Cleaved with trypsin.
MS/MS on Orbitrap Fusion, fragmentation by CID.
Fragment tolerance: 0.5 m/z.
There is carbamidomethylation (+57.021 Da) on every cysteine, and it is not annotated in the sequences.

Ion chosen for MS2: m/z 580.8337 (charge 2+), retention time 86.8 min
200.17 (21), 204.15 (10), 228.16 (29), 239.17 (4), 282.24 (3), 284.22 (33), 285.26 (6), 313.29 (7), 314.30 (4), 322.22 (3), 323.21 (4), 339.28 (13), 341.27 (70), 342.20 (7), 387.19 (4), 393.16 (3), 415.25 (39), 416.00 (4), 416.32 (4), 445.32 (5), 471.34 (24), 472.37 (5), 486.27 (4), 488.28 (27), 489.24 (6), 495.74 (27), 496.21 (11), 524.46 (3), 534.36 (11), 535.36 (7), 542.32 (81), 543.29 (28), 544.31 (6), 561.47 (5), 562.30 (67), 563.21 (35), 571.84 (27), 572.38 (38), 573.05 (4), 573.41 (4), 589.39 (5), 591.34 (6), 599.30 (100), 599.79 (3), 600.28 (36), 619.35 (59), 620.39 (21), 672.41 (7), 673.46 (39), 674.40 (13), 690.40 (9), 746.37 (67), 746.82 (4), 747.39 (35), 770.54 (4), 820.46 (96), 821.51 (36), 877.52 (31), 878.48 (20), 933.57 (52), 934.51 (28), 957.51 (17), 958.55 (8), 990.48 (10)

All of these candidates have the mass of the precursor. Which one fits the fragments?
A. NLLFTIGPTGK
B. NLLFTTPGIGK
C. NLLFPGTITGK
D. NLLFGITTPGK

Choice B, NLLFTTPGIGK. Looking at matched b and y ions, we get 10 for A, 12 for B, 8 for C and 8 for D.

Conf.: firm
What each peak is:
204.15,y2
572.38,y6
673.46,y7
820.46,y8
933.57,y9
228.16,b2
341.27,b3
488.28,b4
589.39,b5
690.40,b6
957.51,b9
323.21,b3-H2O
672.41,b6-H2O
770.54,b7-NH3
200.17,a2
313.29,a3
561.47,a5
471.34,y5 or b4-NH3
571.84,prec-H2O²⁺
489.24,b4 13C
674.40,y7 13C
821.51,y8 13C
934.51,y9 13C
958.55,b9 13C